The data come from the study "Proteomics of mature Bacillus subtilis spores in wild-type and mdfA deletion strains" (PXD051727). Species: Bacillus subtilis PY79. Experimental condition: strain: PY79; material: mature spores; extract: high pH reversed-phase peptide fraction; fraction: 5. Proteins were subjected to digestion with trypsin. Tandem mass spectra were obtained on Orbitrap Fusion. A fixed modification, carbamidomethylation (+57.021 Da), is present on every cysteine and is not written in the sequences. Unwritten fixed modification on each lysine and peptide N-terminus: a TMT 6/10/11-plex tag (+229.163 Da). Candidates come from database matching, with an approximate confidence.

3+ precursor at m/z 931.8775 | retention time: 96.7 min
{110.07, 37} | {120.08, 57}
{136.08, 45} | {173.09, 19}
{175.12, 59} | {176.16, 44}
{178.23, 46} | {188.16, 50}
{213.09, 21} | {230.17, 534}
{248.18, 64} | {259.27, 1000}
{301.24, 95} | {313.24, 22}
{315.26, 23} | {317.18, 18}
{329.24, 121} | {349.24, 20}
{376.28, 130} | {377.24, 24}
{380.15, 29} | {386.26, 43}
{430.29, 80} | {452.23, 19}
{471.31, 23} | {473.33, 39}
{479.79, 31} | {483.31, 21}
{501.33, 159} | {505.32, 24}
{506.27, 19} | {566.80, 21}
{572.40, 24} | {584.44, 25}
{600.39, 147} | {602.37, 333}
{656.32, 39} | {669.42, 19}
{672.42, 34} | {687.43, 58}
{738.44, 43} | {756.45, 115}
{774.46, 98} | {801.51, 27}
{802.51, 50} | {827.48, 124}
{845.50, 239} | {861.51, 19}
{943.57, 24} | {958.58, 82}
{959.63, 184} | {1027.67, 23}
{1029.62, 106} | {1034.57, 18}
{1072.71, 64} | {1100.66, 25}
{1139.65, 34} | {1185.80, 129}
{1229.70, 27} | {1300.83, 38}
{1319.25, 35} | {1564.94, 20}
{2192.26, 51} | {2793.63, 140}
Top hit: VTAVSSALAAETYDLIKPEK
Probability: 99%
Calculated mass: 2792.6144 Da
Backbone bonds with an ion: 18 of 19
From protein: N-acetyl-alpha-D-glucosaminyl L-malate synthase (bshA, P42982)
Residues: 148-167
Protein's organism: Bacillus subtilis
Fragment ions:
376.28  y_1
505.32  y_2
602.37  y_3
959.63  y_4
1072.71  y_5
1185.80  y_6
1300.83  y_7
1564.94  y_9
329.24  b_1
430.29  b_2
501.33  b_3
600.39  b_4
687.43  b_5
774.46  b_6
845.50  b_7
958.58  b_8
1029.62  b_9
1100.66  b_10
1229.70  b_11
2192.26  b_17
471.31  y_4-18^2
483.31  b_3-18
669.42  b_5-18
756.45  b_6-18
827.48  b_7-18
301.24  a_1
473.33  a_3
572.40  a_4
2793.63  p
173.09  TA internal
380.15  TYD internal
584.44  LIK internal
136.08  imm(Y)
230.17  whole tag